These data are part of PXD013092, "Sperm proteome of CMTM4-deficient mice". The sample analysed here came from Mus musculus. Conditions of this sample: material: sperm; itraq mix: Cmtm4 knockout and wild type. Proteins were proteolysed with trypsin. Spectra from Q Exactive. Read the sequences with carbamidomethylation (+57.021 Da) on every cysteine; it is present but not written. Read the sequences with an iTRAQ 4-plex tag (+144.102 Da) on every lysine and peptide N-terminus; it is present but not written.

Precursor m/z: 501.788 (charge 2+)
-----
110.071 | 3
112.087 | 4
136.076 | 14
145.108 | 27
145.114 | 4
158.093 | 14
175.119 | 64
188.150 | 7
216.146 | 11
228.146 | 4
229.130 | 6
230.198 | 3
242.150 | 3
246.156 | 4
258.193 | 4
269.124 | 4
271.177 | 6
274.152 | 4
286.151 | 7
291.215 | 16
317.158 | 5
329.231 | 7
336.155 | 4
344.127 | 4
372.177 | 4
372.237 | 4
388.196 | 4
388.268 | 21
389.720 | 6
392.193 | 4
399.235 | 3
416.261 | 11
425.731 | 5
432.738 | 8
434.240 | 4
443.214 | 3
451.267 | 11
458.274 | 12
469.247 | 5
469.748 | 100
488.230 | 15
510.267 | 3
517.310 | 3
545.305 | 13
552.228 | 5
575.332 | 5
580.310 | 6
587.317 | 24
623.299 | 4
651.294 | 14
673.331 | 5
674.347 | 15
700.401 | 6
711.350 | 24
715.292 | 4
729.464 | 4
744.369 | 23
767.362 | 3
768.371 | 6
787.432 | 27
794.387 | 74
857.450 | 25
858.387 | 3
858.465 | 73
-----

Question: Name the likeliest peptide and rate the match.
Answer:
* ALEELQR (confidence 98%)

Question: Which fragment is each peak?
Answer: 175.119 y1, 145.108 cleaved tag, 787.432 y6, 587.317 b4, 674.347 y5, 158.093 y1-NH3, 545.305 y4, 458.274 b3, 216.146 b1, 416.261 y3, 329.231 b2, 286.151 y2-NH3, 188.150 a1, 700.401 b5, 372.177 internal LEE, 112.087 immonium R-NH3, 399.235 y3-NH3

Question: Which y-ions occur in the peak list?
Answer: y1, y3, y4, y5 and y6.

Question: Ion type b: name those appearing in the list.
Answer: b1, b2, b3, b4 and b5.

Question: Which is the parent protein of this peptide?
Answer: Partner and localizer of BRCA2 (Palb2, Q3U0P1), residues 577 to 583; it is shared, with other genes numbering 3.